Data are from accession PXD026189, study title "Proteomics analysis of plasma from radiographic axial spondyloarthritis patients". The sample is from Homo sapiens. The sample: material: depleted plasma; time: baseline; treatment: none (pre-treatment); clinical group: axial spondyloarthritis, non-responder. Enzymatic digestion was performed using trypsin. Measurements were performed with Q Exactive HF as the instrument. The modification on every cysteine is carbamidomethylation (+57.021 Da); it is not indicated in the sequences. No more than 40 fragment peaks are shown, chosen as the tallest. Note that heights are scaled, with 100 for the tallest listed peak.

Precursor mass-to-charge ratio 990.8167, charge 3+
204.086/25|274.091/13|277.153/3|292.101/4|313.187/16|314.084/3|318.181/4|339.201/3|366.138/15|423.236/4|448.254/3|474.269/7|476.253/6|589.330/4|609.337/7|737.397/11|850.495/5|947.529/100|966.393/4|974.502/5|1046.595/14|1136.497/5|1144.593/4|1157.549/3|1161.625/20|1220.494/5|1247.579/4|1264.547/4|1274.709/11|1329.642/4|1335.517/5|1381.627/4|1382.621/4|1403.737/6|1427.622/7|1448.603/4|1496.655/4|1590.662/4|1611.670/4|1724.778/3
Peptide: AQLYIDCEKMEN(deam)AELDVPIQSVFTR (0.60) or AQLYIDCEKMENAELDVPIQSVFTR via the M+1 peak (0.35)
A deamidated peptide is hard to tell from a heavier isotope of the unmodified one.
From protein: Thrombospondin-1 (THBS1, P07996) | Protein positions: 165-189 | Protein's organism: Homo sapiens
Identified fragments for the leading candidate:
204.086/25 [?]|274.091/13 [?]|277.153/3 [internal LY]|292.101/4 [?]|313.187/16 [b3]|314.084/3 [?]|318.181/4 [?]|339.201/3 [internal PIQ]|366.138/15 [?]|423.236/4 [y3]|448.254/3 [a4]|474.269/7 [y8 2+]|476.253/6 [b4]|589.330/4 [b5]|609.337/7 [y5]|737.397/11 [y6]|850.495/5 [?]|947.529/100 [y8]|966.393/4 [?]|974.502/5 [?]|1046.595/14 [y9]|1136.497/5 [?]|1144.593/4 [y10-NH3]|1157.549/3 [?]|1161.625/20 [y10]|1220.494/5 [?]|1247.579/4 [?]|1264.547/4 [?]|1274.709/11 [y11]|1329.642/4 [y22 2+]|1335.517/5 [?]|1381.627/4 [b11]|1382.621/4 [b11 isotope]|1403.737/6 [y12]|1427.622/7 [?]|1448.603/4 [?]|1496.655/4 [b12]|1590.662/4 [?]|1611.670/4 [?]|1724.778/3 [?]